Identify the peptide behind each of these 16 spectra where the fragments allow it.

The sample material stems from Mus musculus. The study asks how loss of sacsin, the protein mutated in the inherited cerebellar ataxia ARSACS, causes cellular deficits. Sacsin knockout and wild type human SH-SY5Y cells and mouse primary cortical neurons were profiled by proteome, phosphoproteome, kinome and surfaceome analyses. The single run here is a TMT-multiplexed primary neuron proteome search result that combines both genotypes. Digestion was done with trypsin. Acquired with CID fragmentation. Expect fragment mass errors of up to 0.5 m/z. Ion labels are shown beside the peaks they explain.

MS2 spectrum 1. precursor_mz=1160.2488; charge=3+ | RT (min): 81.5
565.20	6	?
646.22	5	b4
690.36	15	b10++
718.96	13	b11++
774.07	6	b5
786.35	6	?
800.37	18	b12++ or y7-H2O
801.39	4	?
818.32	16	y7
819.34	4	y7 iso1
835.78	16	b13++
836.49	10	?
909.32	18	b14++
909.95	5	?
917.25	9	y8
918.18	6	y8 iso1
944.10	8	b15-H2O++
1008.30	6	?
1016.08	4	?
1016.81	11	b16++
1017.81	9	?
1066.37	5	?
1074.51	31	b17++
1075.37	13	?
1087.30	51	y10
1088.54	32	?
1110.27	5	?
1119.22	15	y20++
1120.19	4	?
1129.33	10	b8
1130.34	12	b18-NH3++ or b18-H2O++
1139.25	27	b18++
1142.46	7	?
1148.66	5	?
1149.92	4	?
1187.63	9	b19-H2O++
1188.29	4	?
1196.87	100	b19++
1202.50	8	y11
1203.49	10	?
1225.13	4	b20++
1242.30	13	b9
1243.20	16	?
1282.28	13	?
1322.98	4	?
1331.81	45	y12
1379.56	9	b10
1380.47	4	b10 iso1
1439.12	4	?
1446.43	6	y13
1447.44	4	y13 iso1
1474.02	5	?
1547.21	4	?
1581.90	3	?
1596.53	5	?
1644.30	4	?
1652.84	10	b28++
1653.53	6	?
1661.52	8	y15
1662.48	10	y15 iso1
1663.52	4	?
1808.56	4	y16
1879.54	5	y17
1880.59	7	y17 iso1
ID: [+229.1629]-SESLQQNLLHGYAFSQDEN[+0.9840]GIVSQSEVIR (0.95)
PTMs: a TMT 6/10/11-plex tag on the N-terminus and deamidation on N19
Bond coverage: 17 of 28
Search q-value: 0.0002
From protein: Phospholipid-transporting ATPase IA (Atp8a1, P70704)
Species: Mus musculus

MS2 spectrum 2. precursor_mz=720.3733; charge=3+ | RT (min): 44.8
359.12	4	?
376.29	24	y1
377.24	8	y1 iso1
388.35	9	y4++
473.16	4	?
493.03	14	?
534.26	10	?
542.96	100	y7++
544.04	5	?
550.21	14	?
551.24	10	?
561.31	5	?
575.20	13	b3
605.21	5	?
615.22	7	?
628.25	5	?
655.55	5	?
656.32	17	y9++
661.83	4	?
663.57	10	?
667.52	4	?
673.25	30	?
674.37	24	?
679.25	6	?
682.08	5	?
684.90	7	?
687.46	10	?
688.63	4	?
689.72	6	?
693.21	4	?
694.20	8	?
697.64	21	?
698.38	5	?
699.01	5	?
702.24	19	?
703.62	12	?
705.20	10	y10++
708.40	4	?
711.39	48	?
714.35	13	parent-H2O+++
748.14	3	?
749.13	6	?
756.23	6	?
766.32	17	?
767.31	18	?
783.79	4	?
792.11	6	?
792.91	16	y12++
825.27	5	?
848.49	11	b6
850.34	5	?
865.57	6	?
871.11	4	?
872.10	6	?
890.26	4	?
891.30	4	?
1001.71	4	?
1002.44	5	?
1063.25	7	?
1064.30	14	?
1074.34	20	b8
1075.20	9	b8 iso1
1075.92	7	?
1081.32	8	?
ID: [+229.1629]-TEDSSVPEPPDNERK[+229.1629] isolated at M+1 (0.99)
PTMs: a TMT 6/10/11-plex tag on the N-terminus and a TMT 6/10/11-plex tag on K15
Bond coverage: 6 of 14
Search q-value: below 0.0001
From protein: SWI/SNF-related matrix-associated actin-dependent regulator of chromatin subfamily A containing DEAD/H box 1 (Smarcad1, Q04692)
Species: Mus musculus

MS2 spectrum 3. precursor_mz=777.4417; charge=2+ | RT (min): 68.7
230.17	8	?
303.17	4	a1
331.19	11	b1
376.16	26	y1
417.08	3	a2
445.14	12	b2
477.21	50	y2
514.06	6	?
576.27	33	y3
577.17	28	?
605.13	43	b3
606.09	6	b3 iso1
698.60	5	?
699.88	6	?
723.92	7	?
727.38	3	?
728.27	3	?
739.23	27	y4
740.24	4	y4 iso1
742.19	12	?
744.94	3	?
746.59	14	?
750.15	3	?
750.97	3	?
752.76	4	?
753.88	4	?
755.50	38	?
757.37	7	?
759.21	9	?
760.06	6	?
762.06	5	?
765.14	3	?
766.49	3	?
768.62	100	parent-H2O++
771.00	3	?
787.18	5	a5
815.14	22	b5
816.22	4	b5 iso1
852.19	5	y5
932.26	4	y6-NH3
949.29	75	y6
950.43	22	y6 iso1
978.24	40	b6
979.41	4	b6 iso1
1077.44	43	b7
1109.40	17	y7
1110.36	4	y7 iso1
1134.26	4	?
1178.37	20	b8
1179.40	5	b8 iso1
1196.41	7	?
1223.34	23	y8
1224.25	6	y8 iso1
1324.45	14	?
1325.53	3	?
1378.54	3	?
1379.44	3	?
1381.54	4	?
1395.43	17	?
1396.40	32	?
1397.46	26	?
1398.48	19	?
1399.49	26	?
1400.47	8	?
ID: [+229.1629]-TNC[+57.0215]PLYVTK[+229.1629] (0.99)
PTMs: a TMT 6/10/11-plex tag on the N-terminus, carbamidomethylation on C3 and a TMT 6/10/11-plex tag on K9
Bond coverage: 8 of 8
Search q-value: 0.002
Cleavage: one end was not made by the enzyme

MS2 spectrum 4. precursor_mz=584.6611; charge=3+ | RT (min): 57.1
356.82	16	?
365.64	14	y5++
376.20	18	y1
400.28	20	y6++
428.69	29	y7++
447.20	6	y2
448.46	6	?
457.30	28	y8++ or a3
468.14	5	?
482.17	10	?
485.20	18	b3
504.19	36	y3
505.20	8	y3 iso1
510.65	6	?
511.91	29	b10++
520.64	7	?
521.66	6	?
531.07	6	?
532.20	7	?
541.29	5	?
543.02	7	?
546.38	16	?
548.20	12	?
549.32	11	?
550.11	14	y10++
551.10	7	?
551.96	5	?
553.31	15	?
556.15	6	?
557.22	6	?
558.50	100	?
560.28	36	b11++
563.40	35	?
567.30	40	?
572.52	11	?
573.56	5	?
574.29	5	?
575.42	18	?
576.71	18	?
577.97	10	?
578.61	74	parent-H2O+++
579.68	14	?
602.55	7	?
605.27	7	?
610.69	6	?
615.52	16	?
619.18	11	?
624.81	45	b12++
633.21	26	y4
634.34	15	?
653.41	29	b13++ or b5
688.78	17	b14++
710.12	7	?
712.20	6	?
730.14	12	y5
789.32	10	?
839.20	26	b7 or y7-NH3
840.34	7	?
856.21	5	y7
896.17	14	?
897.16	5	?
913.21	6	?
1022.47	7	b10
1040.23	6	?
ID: [+229.1629]-AALPAGEGGS[-18.0106]PEGAK[+229.1629] (0.85)
PTMs: a TMT 6/10/11-plex tag on the N-terminus, dehydration on S10 and a TMT 6/10/11-plex tag on K15
Bond coverage: 9 of 14
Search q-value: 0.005

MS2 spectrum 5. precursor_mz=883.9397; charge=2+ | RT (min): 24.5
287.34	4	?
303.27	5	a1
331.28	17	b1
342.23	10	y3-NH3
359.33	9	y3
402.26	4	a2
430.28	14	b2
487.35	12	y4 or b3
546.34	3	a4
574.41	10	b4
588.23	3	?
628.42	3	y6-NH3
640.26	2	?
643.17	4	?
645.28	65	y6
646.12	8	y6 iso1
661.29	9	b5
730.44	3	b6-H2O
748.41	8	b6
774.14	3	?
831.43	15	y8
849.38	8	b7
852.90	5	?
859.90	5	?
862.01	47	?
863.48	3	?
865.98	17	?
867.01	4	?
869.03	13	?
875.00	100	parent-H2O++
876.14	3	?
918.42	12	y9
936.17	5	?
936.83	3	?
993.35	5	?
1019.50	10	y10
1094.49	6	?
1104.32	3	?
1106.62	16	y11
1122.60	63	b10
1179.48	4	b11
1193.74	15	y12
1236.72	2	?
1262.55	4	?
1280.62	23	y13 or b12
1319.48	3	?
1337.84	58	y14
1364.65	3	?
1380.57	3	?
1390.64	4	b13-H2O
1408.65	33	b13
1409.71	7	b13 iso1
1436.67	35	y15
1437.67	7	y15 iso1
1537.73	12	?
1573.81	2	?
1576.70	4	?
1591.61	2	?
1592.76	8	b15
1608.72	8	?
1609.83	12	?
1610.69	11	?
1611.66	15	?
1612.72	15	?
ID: [+229.1629]-TVGSSSTSGEGTQPSR (0.99)
PTMs: a TMT 6/10/11-plex tag on the N-terminus
Bond coverage: 11 of 15
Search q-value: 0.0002
From protein: Ubiquilin-2 (Ubqln2, Q9QZM0)
Species: Mus musculus
Cleavage: one end was not made by the enzyme

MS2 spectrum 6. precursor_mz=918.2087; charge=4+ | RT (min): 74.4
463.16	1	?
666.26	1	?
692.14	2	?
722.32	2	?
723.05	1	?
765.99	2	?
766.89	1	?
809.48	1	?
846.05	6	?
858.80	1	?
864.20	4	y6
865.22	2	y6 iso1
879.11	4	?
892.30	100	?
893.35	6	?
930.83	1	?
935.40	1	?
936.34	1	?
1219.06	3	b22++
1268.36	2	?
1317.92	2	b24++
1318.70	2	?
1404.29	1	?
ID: [+229.1629]-RGSDELLSGSVLSSPNSNMSGMVVTAN[+0.9840]GNDSK[+229.1629] (0.65); alternatively [+229.1629]-RGSDELLSGSVLSSPNSNMSGMVVTANGN[+0.9840]DSK[+229.1629] (0.05)

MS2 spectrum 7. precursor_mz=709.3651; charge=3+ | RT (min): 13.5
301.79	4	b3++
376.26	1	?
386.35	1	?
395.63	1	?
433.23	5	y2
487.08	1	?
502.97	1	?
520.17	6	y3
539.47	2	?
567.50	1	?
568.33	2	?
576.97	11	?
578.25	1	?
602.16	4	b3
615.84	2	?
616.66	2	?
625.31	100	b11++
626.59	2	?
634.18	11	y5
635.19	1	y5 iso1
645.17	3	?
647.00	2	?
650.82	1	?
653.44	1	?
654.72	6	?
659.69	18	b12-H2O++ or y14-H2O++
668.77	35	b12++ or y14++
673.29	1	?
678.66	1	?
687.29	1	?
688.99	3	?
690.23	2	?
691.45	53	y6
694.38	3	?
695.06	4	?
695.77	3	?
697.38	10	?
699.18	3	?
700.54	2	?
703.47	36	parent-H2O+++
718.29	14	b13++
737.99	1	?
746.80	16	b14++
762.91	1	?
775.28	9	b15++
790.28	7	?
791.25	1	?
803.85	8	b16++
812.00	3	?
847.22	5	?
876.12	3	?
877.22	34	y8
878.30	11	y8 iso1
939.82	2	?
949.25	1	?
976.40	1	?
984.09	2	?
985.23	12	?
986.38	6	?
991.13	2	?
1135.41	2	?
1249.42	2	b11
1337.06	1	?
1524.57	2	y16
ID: [+229.1629]-RTN[+0.9840]STGGSSGNSVGGGSGK[+229.1629] (0.55); alternatively [+229.1629]-RTNSTGGSSGN[+0.9840]SVGGGSGK[+229.1629] (0.45)
From protein: ELKS/Rab6-interacting/CAST family member 1 (Erc1, Q99MI1)
Species: Mus musculus

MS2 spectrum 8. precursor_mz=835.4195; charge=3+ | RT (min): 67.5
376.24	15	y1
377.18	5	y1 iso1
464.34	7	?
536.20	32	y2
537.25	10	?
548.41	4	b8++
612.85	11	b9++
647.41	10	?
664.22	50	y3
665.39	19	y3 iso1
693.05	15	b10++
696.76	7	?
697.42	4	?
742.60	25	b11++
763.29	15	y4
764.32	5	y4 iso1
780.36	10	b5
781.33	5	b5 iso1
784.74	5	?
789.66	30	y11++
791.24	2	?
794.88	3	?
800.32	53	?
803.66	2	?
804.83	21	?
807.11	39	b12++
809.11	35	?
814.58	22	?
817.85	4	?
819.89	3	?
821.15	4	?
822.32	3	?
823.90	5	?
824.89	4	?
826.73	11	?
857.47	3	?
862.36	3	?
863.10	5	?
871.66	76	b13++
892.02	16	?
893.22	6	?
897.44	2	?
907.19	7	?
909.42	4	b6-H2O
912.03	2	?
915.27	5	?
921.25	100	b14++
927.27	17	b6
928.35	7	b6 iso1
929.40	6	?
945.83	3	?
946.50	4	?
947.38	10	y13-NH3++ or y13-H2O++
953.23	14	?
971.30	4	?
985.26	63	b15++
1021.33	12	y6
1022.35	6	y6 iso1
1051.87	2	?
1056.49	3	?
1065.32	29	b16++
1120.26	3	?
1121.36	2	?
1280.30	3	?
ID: [+229.1629]-GHIGWFPAEC[+57.0215]VEEVQC[+57.0215]K[+229.1629] (0.99)
PTMs: a TMT 6/10/11-plex tag on the N-terminus, carbamidomethylation on C10, carbamidomethylation on C16 and a TMT 6/10/11-plex tag on K17
Bond coverage: 11 of 16
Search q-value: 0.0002
From protein: SH3 and multiple ankyrin repeat domains protein 2 (Shank2, Q80Z38)
Species: Mus musculus

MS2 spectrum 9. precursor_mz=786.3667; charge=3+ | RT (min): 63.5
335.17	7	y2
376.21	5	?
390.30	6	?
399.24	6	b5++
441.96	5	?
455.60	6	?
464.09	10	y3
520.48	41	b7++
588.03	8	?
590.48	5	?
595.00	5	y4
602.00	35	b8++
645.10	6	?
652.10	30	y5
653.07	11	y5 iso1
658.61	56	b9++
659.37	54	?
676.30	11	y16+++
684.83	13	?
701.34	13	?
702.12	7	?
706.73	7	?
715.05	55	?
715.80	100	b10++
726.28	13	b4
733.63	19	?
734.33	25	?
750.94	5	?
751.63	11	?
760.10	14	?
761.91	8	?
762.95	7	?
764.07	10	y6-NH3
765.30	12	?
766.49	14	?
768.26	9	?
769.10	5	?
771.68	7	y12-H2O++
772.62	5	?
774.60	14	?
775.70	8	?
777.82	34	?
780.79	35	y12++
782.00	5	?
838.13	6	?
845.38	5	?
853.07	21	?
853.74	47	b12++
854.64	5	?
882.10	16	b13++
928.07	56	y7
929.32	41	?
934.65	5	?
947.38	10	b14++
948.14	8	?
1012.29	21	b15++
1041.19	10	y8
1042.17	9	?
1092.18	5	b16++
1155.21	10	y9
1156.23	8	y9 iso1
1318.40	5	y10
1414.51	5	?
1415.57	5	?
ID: [+229.1629]-TH[+57.0215]NSALEYNIFEGMEC[+57.0215]R (0.70)

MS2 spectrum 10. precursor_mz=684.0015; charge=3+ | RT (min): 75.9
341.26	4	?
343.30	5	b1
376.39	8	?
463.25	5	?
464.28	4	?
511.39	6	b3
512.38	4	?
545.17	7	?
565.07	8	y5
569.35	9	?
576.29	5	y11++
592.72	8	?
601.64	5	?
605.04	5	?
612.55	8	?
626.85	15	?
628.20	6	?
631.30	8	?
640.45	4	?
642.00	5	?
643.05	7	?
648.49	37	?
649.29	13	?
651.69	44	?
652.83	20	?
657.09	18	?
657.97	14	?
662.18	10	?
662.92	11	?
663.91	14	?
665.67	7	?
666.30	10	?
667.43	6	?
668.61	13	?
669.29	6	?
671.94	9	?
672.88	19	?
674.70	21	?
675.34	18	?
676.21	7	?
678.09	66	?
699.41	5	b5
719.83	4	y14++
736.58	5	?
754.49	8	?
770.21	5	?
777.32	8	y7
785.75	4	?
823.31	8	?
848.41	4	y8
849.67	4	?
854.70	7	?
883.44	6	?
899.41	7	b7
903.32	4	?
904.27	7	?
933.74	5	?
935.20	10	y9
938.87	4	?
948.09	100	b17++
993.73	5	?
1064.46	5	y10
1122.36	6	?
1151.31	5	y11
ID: [+229.1629]-LPATSAESESAVISNGEH and a sodium ion in place of a proton (+21.982 Da), position not fixed by the fragments (0.90)
From protein: Hydroxymethylglutaryl-CoA synthase, cytoplasmic (Hmgcs1, Q8JZK9)
Species: Mus musculus

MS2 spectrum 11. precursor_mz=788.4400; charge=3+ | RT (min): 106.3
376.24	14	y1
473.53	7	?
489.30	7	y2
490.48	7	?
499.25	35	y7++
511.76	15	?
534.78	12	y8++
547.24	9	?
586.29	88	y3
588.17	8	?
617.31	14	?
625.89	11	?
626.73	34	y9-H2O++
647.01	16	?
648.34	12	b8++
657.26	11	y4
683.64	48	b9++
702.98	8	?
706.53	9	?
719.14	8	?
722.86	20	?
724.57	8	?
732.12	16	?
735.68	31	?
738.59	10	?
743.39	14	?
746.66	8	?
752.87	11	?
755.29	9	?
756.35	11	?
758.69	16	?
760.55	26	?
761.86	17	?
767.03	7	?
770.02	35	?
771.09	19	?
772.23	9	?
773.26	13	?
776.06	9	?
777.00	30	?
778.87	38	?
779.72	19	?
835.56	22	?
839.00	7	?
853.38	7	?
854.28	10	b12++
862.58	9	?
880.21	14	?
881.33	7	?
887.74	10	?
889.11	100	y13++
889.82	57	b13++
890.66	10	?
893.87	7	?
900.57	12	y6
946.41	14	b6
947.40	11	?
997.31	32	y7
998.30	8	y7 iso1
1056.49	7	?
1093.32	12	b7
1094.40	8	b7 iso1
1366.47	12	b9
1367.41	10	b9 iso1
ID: [+229.1629]-EDLVFIFW[+15.9949]APENAPLK[+229.1629] (0.75)

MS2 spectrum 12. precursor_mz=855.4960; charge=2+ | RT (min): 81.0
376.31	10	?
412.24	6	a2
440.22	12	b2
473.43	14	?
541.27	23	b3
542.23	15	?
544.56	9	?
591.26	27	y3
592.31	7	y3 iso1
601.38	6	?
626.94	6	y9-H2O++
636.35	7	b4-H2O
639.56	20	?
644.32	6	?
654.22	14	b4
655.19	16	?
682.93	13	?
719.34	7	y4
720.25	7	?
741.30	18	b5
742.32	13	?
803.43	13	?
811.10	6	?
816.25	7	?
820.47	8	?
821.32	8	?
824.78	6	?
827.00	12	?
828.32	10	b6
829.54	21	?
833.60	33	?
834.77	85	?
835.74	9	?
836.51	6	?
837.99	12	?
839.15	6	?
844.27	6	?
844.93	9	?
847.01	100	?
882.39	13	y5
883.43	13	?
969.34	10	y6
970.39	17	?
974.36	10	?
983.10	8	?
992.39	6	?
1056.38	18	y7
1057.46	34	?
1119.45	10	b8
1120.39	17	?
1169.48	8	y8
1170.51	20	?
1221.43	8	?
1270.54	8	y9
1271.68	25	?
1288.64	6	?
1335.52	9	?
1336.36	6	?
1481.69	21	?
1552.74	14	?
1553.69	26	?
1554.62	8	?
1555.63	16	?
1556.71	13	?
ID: [+229.1629]-PLTLSSYQTNK[+229.1629] (0.99)
PTMs: a TMT 6/10/11-plex tag on the N-terminus and a TMT 6/10/11-plex tag on K11
Bond coverage: 7 of 10
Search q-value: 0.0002
From protein: Cystatin-B (Cstb, Q62426)
Species: Mus musculus

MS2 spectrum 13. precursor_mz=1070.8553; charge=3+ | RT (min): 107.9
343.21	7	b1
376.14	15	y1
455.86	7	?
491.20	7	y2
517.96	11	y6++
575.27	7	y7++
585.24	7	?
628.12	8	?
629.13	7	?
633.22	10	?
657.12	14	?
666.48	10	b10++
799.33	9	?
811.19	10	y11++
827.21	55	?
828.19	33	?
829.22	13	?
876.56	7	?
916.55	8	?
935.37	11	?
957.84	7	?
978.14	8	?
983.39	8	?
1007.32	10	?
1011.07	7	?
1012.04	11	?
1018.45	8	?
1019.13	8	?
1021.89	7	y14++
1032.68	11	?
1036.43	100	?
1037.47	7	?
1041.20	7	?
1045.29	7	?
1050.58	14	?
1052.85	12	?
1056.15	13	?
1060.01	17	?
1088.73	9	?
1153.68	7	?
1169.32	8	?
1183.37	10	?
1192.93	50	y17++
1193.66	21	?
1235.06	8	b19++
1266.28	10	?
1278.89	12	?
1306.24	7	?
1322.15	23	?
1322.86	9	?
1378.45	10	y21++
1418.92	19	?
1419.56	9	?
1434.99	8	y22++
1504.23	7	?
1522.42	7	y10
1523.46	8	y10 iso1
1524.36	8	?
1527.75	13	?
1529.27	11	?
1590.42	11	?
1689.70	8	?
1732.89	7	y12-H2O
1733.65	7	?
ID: [+229.1629]-ILLSGNPPFYEEVEEDDYENHDK[+229.1629] (0.99)
PTMs: a TMT 6/10/11-plex tag on the N-terminus and a TMT 6/10/11-plex tag on K23
Bond coverage: 12 of 22
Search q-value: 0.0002
From protein: CaM kinase-like vesicle-associated protein (Camkv, Q3UHL1)
Species: Mus musculus
Cleavage: one end was not made by the enzyme

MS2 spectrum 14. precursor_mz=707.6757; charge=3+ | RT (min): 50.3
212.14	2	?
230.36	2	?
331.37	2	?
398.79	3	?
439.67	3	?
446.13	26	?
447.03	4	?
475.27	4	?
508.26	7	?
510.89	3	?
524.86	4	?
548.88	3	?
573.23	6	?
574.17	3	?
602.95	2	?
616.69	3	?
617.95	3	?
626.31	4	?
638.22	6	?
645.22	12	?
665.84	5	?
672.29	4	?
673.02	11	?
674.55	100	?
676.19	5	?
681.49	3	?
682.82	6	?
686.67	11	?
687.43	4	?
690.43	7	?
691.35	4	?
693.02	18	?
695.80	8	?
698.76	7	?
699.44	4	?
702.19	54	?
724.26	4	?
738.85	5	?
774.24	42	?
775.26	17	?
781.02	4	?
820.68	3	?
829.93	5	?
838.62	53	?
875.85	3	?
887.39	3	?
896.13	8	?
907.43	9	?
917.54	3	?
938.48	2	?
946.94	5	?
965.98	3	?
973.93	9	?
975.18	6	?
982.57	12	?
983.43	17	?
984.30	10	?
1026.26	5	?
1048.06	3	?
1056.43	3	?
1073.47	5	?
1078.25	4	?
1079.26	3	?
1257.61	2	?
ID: unassigned

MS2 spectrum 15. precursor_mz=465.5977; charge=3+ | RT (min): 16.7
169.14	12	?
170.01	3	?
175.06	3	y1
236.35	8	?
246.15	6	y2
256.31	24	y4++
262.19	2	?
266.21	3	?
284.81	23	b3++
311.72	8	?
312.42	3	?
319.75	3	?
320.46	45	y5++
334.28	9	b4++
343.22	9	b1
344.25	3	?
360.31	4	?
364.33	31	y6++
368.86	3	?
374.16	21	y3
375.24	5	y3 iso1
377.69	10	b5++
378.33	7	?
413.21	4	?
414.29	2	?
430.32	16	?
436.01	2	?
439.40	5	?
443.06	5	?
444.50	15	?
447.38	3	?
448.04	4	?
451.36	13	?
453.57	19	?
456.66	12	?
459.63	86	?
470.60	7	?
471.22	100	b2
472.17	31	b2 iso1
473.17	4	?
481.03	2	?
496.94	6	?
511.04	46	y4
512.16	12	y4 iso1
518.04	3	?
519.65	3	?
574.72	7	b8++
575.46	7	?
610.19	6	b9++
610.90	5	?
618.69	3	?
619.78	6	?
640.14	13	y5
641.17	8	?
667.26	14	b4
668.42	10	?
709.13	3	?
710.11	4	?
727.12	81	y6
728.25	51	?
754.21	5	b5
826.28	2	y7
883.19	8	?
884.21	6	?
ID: [+229.1629]-IQPVSEHQAR isolated at M+1 (0.99)
PTMs: a TMT 6/10/11-plex tag on the N-terminus
Bond coverage: 9 of 9
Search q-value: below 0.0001
From protein: A-kinase anchor protein 9 (Akap9, Q70FJ1)
Species: Mus musculus

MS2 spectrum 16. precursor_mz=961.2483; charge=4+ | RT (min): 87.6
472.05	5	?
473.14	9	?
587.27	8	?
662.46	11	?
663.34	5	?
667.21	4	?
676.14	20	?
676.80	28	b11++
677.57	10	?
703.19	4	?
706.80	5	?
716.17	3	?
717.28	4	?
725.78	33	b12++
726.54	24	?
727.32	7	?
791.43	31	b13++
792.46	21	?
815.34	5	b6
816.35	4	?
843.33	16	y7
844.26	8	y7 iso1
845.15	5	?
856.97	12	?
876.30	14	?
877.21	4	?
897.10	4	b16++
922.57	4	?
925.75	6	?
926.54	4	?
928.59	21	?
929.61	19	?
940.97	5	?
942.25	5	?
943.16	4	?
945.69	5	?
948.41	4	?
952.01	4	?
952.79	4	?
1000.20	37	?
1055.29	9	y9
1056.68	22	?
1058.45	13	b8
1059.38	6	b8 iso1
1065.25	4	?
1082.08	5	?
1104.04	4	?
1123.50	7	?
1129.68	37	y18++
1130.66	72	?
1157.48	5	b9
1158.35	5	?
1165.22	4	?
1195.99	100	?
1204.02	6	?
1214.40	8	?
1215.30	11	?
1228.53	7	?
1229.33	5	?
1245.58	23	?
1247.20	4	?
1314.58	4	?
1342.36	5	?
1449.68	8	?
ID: [+229.1629]-NSALTVQDVGHVMPGGMMC[+57.0215]IVK[+229.1629]PDGLPQLC[+57.0215]R isolated at M+3 (0.90)
PTMs: a TMT 6/10/11-plex tag on the N-terminus, carbamidomethylation on C19, a TMT 6/10/11-plex tag on K22 and carbamidomethylation on C30
Bond coverage: 9 of 30
From protein: Disco-interacting protein 2 homolog B (Dip2b, Q3UH60)
Species: Mus musculus